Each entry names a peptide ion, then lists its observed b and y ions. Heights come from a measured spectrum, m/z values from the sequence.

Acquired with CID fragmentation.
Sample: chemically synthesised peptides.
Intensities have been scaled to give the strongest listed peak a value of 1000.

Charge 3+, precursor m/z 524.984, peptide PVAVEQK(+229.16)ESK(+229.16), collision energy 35
* 197.128 [60] <b2>
* 268.166 [90] <b3>
* 367.234 [50] <b4>
* 376.276 [60] <y1>
* 463.308 [110] <y2>
* 475.308 [160] <y4^2>
* 491.300 [200] <b7^2>
* 496.277 [70] <b5>
* 539.337 [200] <y5^2>
* 555.821 [90] <b8^2>
* 592.350 [140] <y3>
* 599.337 [50] <b9^2>
* 603.858 [480] <y6^2>
* 624.335 [20] <b6>
* 653.393 [300] <y7^2>
* 688.911 [1000] <y8^2>
* 738.445 [80] <y9^2>

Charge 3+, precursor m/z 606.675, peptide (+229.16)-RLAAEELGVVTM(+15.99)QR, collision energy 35
* 386.271 [444] <b1>
* 450.213 [1000] <y3>
* 506.803 [667] <b7^2>
* 535.314 [556] <b8^2>
* 551.261 [333] <y4>
* 570.393 [333] <b3>
* 634.382 [444] <b10^2>
* 650.329 [333] <y5>
* 684.906 [222] <b11^2>
* 749.397 [111] <y6>
* 806.419 [333] <y7>
* 899.515 [111] <b6>
* 1069.620 [111] <b8>

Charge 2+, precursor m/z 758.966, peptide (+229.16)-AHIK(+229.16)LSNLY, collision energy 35
* 301.207 [120] <b1>
* 438.266 [170] <b2>
* 454.808 [270] <b4^2>
* 511.350 [250] <b5^2>
* 540.337 [20] <y7^2>
* 551.350 [130] <b3>
* 554.866 [200] <b6^2>
* 609.324 [100] <y5>
* 611.887 [790] <b7^2>
* 668.429 [1000] <b8^2>
* 908.608 [20] <b4>
* 966.582 [250] <y6>
* 1021.692 [20] <b5>
* 1079.666 [150] <y7>
* 1108.724 [20] <b6>
* 1216.725 [170] <y8>

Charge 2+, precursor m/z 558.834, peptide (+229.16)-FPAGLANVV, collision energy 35
* 377.239 [667] <b1>
* 715.434 [1000] <b5>
* 740.430 [667] <y8>
* 786.471 [333] <b6>
* 900.514 [1000] <b7>

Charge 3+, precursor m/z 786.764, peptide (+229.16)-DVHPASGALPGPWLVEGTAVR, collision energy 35
* 291.166 [20] <b3^2>
* 339.692 [20] <b4^2>
* 345.224 [40] <y3>
* 366.206 [20] <y7^2>
* 375.211 [100] <b5^2>
* 418.727 [40] <b6^2>
* 444.266 [30] <b2>
* 446.272 [20] <y4>
* 447.238 [230] <b7^2>
* 482.756 [840] <b8^2>
* 503.294 [60] <y5>
* 539.298 [1000] <b9^2>
* 564.314 [80] <y10^2>
* 581.324 [280] <b3>
* 587.825 [60] <b10^2>
* 616.335 [110] <b11^2>
* 632.336 [80] <y6>
* 641.351 [950] <y12^2>
* 664.862 [10] <b12^2>
* 678.377 [10] <b4>
* 697.893 [90] <y13^2>
* 731.405 [90] <y7>
* 733.412 [30] <y14^2>
* 749.414 [40] <b5>
* 757.901 [30] <b13^2>
* 761.922 [40] <y15^2>
* 814.443 [60] <b14^2>
* 836.446 [20] <b6>
* 844.489 [40] <y8>
* 863.978 [50] <b15^2>
* 889.483 [90] <y18^2>
* 893.468 [20] <b7>
* 928.499 [50] <b16^2>
* 957.010 [30] <b17^2>
* 958.013 [20] <y19^2>
* 964.505 [60] <b8>
* 1007.547 [30] <y20^2>
* 1030.568 [20] <y9>
* 1077.589 [380] <b9>
* 1092.586 [40] <b20^2>
* 1127.621 [80] <y10>
* 1184.642 [60] <y11>
* 1231.663 [20] <b11>
* 1281.695 [720] <y12>
* 1394.779 [20] <y13>

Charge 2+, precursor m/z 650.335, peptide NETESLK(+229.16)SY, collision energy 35
* 244.093 [160] <b2>
* 269.113 [150] <y2>
* 345.140 [80] <b3>
* 370.231 [10] <y4^2>
* 413.747 [20] <y5^2>
* 474.183 [120] <b4>
* 478.269 [30] <y6^2>
* 516.282 [900] <b7^2>
* 528.792 [240] <y7^2>
* 559.798 [1000] <b8^2>
* 561.215 [110] <b5>
* 593.314 [60] <y8^2>
* 626.371 [730] <y3>
* 674.299 [120] <b6>
* 739.455 [180] <y4>
* 826.487 [430] <y5>
* 955.530 [210] <y6>
* 1031.557 [270] <b7>
* 1056.578 [270] <y7>

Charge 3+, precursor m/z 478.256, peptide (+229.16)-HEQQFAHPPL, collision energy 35
* 229.155 [184] <y2>
* 248.639 [41] <b2^2>
* 312.669 [204] <b3^2>
* 326.207 [1000] <y3>
* 367.229 [143] <b1>
* 376.698 [326] <b4^2>
* 405.219 [61] <y7^2>
* 450.232 [122] <b5^2>
* 463.266 [102] <y4>
* 469.248 [510] <y8^2>
* 485.751 [102] <b6^2>
* 496.272 [102] <b2>
* 534.303 [82] <y5>
* 554.280 [714] <b7^2>
* 602.807 [82] <b8^2>
* 624.330 [61] <b3>
* 681.372 [163] <y6>
* 809.430 [61] <y7>
* 970.494 [163] <b6>

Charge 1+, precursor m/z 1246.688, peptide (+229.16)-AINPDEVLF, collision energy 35
* 414.291 [100] <b2>
* 528.334 [330] <b3>
* 625.387 [30] <b4>
* 719.361 [20] <y6>
* 740.414 [590] <b5>
* 833.404 [20] <y7>
* 869.457 [720] <b6>
* 968.525 [960] <b7>
* 1081.609 [1000] <b8>

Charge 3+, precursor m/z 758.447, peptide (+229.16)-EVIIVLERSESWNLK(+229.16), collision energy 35
* 359.213 [370] <b1>
* 376.276 [648] <y1>
* 458.281 [370] <b2>
* 489.360 [444] <y2>
* 571.365 [463] <b3>
* 591.376 [352] <b8^2>
* 603.403 [537] <y3>
* 624.849 [741] <y8^2>
* 634.892 [93] <b9^2>
* 684.449 [667] <b4>
* 689.370 [148] <y9^2>
* 699.414 [852] <b10^2>
* 742.930 [204] <b11^2>
* 745.912 [93] <y10^2>
* 783.518 [519] <b5>
* 789.482 [204] <y4>
* 795.446 [296] <y11^2>
* 835.969 [93] <b12^2>
* 851.988 [574] <y12^2>
* 876.514 [648] <y5>
* 892.991 [593] <b13^2>
* 896.602 [259] <b6>
* 908.530 [667] <y13^2>
* 949.533 [444] <b14^2>
* 958.064 [1000] <y14^2>
* 1005.557 [130] <y6>
* 1025.644 [259] <b7>
* 1092.589 [296] <y7>
* 1181.745 [37] <b8>
* 1248.690 [19] <y8>
* 1397.820 [37] <b10>
* 1898.058 [19] <b14>

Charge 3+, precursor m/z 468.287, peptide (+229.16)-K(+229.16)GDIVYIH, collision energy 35
* 156.077 [140] <y1>
* 269.161 [20] <y2>
* 380.242 [200] <b3^2>
* 432.224 [10] <y3>
* 436.784 [50] <b4^2>
* 486.318 [150] <b5^2>
* 567.850 [1000] <b6^2>
* 624.392 [930] <b7^2>
* 644.377 [20] <y5>
* 1134.692 [10] <b6>

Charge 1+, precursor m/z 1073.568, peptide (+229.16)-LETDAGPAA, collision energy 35
* 315.166 [10] <y4>
* 343.254 [30] <b1>
* 472.297 [130] <b2>
* 573.345 [80] <b3>
* 688.371 [1000] <b4>
* 731.321 [30] <y8>
* 759.409 [430] <b5>
* 816.430 [570] <b6>
* 913.483 [70] <b7>
* 984.520 [370] <b8>

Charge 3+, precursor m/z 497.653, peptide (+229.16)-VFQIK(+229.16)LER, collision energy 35
* 175.119 [130] <y1>
* 329.239 [60] <b1>
* 417.246 [20] <y3>
* 444.297 [20] <y5^2>
* 476.307 [30] <b2>
* 508.327 [20] <y6^2>
* 537.857 [250] <b5^2>
* 581.861 [190] <y7^2>
* 594.399 [140] <b6^2>
* 604.366 [70] <b3>
* 658.921 [1000] <b7^2>
* 717.450 [20] <b4>
* 1162.715 [10] <y7>